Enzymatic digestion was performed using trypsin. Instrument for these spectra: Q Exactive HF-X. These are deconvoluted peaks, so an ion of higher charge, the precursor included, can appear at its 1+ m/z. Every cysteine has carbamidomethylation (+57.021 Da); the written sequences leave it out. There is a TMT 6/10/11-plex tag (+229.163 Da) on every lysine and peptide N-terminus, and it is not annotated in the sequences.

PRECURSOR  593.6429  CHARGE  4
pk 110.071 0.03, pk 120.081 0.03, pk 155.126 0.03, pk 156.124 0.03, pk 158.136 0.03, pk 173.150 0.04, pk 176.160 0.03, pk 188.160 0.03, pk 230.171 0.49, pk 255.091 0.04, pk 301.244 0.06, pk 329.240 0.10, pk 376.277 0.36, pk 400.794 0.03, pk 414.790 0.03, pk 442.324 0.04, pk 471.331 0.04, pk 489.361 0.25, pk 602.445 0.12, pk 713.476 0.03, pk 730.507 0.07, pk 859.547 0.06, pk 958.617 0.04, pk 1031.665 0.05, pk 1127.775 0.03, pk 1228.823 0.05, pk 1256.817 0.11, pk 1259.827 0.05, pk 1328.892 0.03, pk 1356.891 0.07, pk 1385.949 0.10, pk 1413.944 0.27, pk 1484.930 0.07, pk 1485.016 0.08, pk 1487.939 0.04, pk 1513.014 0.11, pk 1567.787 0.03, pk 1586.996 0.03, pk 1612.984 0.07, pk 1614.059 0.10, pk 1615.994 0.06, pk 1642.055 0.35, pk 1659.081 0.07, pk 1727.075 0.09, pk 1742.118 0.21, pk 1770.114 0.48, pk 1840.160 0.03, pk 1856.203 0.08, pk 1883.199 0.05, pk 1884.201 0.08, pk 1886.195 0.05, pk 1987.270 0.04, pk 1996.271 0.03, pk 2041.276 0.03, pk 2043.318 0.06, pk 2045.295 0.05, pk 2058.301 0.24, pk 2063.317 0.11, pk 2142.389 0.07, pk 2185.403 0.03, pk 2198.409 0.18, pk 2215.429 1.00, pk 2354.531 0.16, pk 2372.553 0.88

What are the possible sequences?
VLKQKEVEQLIK
ID confidence: 99%
Other possibilities: nothing close

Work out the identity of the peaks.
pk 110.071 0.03 ?, pk 120.081 0.03 ?, pk 155.126 0.03 ?, pk 156.124 0.03 ?, pk 158.136 0.03 ?, pk 173.150 0.04 ?, pk 176.160 0.03 ?, pk 188.160 0.03 ?, pk 230.171 0.49 cleaved tag, pk 255.091 0.04 ?, pk 301.244 0.06 a1, pk 329.240 0.10 b1, pk 376.277 0.36 y1, pk 400.794 0.03 ?, pk 414.790 0.03 ?, pk 442.324 0.04 b2, pk 471.331 0.04 ?, pk 489.361 0.25 y2, pk 602.445 0.12 y3, pk 713.476 0.03 y4-NH3, pk 730.507 0.07 y4, pk 859.547 0.06 y5, pk 958.617 0.04 y6, pk 1031.665 0.05 ?, pk 1127.775 0.03 ?, pk 1228.823 0.05 ?, pk 1256.817 0.11 ?, pk 1259.827 0.05 ?, pk 1328.892 0.03 ?, pk 1356.891 0.07 ?, pk 1385.949 0.10 a6, pk 1413.944 0.27 b6, pk 1484.930 0.07 ?, pk 1485.016 0.08 a7, pk 1487.939 0.04 ?, pk 1513.014 0.11 b7, pk 1567.787 0.03 ?, pk 1586.996 0.03 ?, pk 1612.984 0.07 ?, pk 1614.059 0.10 a8, pk 1615.994 0.06 ?, pk 1642.055 0.35 b8, pk 1659.081 0.07 ?, pk 1727.075 0.09 ?, pk 1742.118 0.21 a9, pk 1770.114 0.48 b9, pk 1840.160 0.03 ?, pk 1856.203 0.08 ?, pk 1883.199 0.05 b10, pk 1884.201 0.08 b10 isotope, pk 1886.195 0.05 ?, pk 1987.270 0.04 ?, pk 1996.271 0.03 b11, pk 2041.276 0.03 ?, pk 2043.318 0.06 y11, pk 2045.295 0.05 ?, pk 2058.301 0.24 ?, pk 2063.317 0.11 ?, pk 2142.389 0.07 ?, pk 2185.403 0.03 ?, pk 2198.409 0.18 ?, pk 2215.429 1.00 ?, pk 2354.531 0.16 ?, pk 2372.553 0.88 ?